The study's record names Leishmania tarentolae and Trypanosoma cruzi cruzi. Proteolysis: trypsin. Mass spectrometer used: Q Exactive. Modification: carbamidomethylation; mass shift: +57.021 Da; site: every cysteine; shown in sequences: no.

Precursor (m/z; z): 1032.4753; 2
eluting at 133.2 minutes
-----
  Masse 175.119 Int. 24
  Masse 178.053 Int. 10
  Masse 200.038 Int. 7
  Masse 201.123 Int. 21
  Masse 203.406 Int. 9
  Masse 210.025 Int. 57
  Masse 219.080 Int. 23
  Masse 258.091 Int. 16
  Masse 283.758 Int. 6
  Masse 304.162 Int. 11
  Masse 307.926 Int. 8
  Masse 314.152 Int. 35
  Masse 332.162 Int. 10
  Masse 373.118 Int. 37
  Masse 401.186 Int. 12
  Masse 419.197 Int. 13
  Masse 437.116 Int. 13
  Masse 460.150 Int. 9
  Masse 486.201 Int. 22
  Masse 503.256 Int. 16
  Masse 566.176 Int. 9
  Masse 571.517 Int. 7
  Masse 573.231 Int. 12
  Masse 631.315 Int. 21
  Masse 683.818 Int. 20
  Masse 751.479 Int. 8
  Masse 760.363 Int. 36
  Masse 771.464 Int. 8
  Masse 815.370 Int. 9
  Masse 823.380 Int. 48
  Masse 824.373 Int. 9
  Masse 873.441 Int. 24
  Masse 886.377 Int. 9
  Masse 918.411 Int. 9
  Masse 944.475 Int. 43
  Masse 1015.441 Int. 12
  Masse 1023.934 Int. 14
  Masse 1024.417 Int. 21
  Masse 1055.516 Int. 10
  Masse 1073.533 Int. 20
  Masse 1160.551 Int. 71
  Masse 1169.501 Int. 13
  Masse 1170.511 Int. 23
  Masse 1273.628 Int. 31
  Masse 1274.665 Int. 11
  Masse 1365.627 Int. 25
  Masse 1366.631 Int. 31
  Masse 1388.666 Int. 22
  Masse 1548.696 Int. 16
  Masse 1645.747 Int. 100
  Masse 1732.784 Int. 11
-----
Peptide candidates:
1. MSLSPCDLSEALEQAQER - 0.99
Chemical formula: C83H138N24O33S2
Monoisotopic mass: 2062.9300 Da
Intensity explained: 68%
Bond coverage: 15 of 17
Measured neutral mass: 2062.936 Da
Explained peaks:
-----
  Masse 175.119 Int. 24 "y_1+"
  Masse 178.053 Int. 10 "unassigned"
  Masse 200.038 Int. 7 "unassigned"
  Masse 201.123 Int. 21 "internal-SL"
  Masse 203.406 Int. 9 "unassigned"
  Masse 210.025 Int. 57 "unassigned"
  Masse 219.080 Int. 23 "b_2+"
  Masse 258.091 Int. 16 "internal-PC"
  Masse 283.758 Int. 6 "unassigned"
  Masse 304.162 Int. 11 "y_2+"
  Masse 307.926 Int. 8 "unassigned"
  Masse 314.152 Int. 35 "b_3-H2O+"
  Masse 332.162 Int. 10 "b_3+"
  Masse 373.118 Int. 37 "internal-PCD"
  Masse 401.186 Int. 12 "b_4-H2O+"
  Masse 419.197 Int. 13 "b_4+"
  Masse 437.116 Int. 13 "unassigned"
  Masse 460.150 Int. 9 "internal-SPCD"
  Masse 486.201 Int. 22 "internal-PCDL"
  Masse 503.256 Int. 16 "y_4+"
  Masse 566.176 Int. 9 "unassigned"
  Masse 571.517 Int. 7 "unassigned"
  Masse 573.231 Int. 12 "internal-PCDLS"
  Masse 631.315 Int. 21 "y_5+"
  Masse 683.818 Int. 20 "unassigned"
  Masse 751.479 Int. 8 "unassigned"
  Masse 760.363 Int. 36 "y_6+"
  Masse 771.464 Int. 8 "unassigned"
  Masse 815.370 Int. 9 "unassigned"
  Masse 823.380 Int. 48 "y_14++"
  Masse 824.373 Int. 9 "unassigned"
  Masse 873.441 Int. 24 "y_7+"
  Masse 886.377 Int. 9 "b_8-H2O+"
  Masse 918.411 Int. 9 "unassigned"
  Masse 944.475 Int. 43 "y_8+"
  Masse 1015.441 Int. 12 "unassigned"
  Masse 1023.934 Int. 14 "unassigned"
  Masse 1024.417 Int. 21 "unassigned"
  Masse 1055.516 Int. 10 "y_9-H2O+"
  Masse 1073.533 Int. 20 "y_9+"
  Masse 1160.551 Int. 71 "y_10+"
  Masse 1169.501 Int. 13 "unassigned"
  Masse 1170.511 Int. 23 "unassigned"
  Masse 1273.628 Int. 31 "y_11+"
  Masse 1274.665 Int. 11 "unassigned"
  Masse 1365.627 Int. 25 "unassigned"
  Masse 1366.631 Int. 31 "unassigned"
  Masse 1388.666 Int. 22 "y_12+"
  Masse 1548.696 Int. 16 "y_13+"
  Masse 1645.747 Int. 100 "y_14+"
  Masse 1732.784 Int. 11 "y_15+"
-----